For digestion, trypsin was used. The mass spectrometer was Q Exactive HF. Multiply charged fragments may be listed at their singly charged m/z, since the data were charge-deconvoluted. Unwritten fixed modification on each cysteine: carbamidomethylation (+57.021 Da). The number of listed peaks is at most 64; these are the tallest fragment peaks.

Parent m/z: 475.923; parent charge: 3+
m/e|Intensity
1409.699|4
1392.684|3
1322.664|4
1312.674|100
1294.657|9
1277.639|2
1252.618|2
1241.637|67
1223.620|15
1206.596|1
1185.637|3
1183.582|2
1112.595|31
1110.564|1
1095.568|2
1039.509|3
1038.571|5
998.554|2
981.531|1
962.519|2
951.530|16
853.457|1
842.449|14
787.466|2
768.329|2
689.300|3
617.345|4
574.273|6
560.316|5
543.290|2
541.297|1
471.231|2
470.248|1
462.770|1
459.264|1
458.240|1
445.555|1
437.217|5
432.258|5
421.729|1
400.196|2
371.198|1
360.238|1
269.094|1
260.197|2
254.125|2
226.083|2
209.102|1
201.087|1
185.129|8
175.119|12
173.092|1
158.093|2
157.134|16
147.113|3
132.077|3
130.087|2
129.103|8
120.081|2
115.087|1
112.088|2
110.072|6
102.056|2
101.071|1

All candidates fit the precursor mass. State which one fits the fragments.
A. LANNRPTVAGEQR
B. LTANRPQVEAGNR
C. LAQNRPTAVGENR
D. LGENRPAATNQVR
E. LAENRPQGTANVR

LAENRPQGTANVR (E). Matched b and y fragment ions: 4 for A, 2 for B, 5 for C, 3 for D and 10 for E.

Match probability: 0.99
Marked peaks: 101.071 is imm Q; 102.056 is imm E; 112.088 is imm R-NH3; 157.134 is a2+; 158.093 is y1-NH3+; 173.092 is internal TA; 175.119 is y1+; 185.129 is b2+; 201.087 is internal AE; 400.196 is internal ENR; 421.729 is y8++; 459.264 is y4+; 470.248 is precursor-NH3+++; 471.231 is internal AENR; 543.290 is y5-NH3+; 560.316 is y5+; 842.449 is y8+; 981.531 is y9-NH3+; 998.554 is y9+; 1095.568 is y10-NH3+; 1112.595 is y10+; 1223.620 is y11-H2O+; 1241.637 is y11+; 1294.657 is y12-H2O+; 1312.674 is y12+